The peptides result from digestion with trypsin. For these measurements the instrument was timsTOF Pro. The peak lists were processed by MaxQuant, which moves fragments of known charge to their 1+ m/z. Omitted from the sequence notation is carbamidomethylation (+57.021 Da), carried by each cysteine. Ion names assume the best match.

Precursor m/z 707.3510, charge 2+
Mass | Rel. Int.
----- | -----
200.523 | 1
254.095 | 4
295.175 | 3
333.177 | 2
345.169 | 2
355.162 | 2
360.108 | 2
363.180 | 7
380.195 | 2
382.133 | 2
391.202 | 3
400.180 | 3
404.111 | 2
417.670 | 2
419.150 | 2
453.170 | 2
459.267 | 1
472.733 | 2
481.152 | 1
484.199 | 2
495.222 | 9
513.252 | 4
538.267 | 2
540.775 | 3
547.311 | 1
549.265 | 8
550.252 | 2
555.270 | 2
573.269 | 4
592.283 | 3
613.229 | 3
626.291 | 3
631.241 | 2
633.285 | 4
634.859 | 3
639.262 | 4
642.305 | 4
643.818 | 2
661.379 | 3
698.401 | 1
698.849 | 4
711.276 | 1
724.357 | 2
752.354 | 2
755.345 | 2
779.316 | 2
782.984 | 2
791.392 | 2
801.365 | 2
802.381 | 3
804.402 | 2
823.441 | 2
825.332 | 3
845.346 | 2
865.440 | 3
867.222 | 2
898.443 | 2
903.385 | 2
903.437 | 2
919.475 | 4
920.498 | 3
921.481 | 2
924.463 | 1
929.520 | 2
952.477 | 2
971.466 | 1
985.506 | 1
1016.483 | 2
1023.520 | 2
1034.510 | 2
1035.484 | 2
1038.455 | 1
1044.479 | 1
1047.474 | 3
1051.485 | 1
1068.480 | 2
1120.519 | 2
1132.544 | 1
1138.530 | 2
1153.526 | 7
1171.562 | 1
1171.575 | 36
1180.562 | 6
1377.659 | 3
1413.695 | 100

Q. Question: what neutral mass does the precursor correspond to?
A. M = (m/z − 1.00728) × 2 = 1412.687 Da.

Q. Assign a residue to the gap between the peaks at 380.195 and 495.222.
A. For a gap of 115.027, the match is aspartate (D), with residue mass 115.027.

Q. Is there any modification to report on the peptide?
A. None.

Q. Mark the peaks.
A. 549.265 (y(4)); 791.392 (y(6)); 919.475 (y(7)); 1034.510 (y(8)); 1171.575 (y(9)); 380.195 (b(3)); 495.222 (b(4)); 752.354 (b(6)); 865.440 (b(7)); 1180.562 (b(9)); 642.305 (y(10)-NH3++); 724.357 (a(6)); 698.849 (p-NH3++); 1413.695 (p); 382.133 (int(EHD))

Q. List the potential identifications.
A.
1. LEHDKEIWESK - very high, 99%

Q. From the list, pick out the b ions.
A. b3, b4, b6, b7 and b9.

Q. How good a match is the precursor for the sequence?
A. The deviation from the calculated m/z of 707.3541 is -4.3 ppm.

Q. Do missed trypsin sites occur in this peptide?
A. The sequence shows 1: after K5.

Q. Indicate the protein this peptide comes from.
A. Golgb1 protein (Golgb1, B2RWW2), residues 2245 to 2255.